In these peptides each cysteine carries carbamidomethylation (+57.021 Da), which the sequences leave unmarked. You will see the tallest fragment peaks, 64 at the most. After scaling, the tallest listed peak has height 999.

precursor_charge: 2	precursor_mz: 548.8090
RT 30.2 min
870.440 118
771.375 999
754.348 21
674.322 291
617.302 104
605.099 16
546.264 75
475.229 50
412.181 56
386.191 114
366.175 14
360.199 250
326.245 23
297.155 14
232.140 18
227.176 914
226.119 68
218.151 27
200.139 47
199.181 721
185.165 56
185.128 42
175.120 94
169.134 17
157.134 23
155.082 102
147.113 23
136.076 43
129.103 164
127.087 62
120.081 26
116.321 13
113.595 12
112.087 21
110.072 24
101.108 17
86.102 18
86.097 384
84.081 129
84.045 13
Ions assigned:
immonium Q-17 84.05
immonium L/I 86.10
immonium R-17 112.09
internal PG-28 127.09
internal PG 155.08
y1 175.12
a2 199.18
internal PGA 226.12
b2 227.18
y2 232.14
internal PGAA 297.16
b3 326.25
y3 360.20
y8(2+) 386.19
internal PGAAD 412.18
y4 475.23
y5 546.26
y6 617.30
y7 674.32
y8-17 754.35
y8 771.38
y9 870.44
Likeliest peptide: LIVPGAADQGR
Conf.: 99%
Not ruled out: none in contention
PTMs: none; Elemental formula: C47H81N15O15; Calculated mass: 1095.6037 Da; Precursor mass error: -0.2 ppm; Share of listed intensity explained: 86%; Bonds covered: 9 of 10; Neutral mass: 1095.603 Da

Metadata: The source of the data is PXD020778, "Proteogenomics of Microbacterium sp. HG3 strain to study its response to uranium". Species: Microbacterium sp. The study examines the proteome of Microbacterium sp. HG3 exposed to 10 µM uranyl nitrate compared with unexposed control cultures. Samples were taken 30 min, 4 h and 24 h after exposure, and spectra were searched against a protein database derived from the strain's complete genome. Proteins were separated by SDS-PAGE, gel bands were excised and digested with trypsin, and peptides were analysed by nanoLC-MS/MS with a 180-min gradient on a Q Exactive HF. Experimental condition: strain: HG3. For digestion, trypsin was used. The peptides were measured on Q Exactive HF.